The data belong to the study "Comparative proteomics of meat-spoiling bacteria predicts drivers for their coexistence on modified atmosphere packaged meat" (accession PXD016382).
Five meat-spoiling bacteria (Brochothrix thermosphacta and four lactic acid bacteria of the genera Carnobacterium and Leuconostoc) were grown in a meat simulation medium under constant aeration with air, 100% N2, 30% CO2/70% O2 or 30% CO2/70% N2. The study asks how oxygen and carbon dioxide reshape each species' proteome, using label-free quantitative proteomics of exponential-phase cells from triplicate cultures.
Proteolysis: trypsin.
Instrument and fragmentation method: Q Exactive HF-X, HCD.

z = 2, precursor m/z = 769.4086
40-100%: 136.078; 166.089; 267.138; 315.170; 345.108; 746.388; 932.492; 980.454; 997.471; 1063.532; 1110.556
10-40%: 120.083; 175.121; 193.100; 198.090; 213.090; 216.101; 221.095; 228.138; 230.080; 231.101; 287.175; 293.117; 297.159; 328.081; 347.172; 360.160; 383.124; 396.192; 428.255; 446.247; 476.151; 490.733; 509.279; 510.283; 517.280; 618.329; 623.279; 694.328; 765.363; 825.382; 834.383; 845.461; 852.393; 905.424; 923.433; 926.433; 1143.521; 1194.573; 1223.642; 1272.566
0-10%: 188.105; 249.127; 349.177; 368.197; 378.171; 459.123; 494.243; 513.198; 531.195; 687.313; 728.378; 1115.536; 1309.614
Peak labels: 120.083 = Imm-F, 188.105 = a2, 198.090 = b2-H2O, 216.101 = b2, 287.175 = a3, 297.159 = b3-H2O, 315.170 = b3, 349.177 = y3, 428.255 = b4, 825.382 = y8, 926.433 = y9, 997.471 = y10, 1110.556 = y11, 1223.642 = y12
Likeliest peptide: NTVIIATSNAGFSDK - almost certain, 99%
Modifications: none
Elemental formula: C66H108N18O24
Precursor mass error: +15.8 ppm
Order not fixed by the main ion series: N1-T2, S8-F12, S13-K15
Probable second peptide in the scan: DNDMMSVQTAVGDR (2+), giving 175.121 = y1, 230.080 = b2, 345.108 = b3, 347.172 = y3, 476.151 = b4, 517.280 = y5, 618.329 = y6, 746.388 = y7, 845.461 = y8, 932.492 = y9, 1063.532 = y10, 1194.573 = y11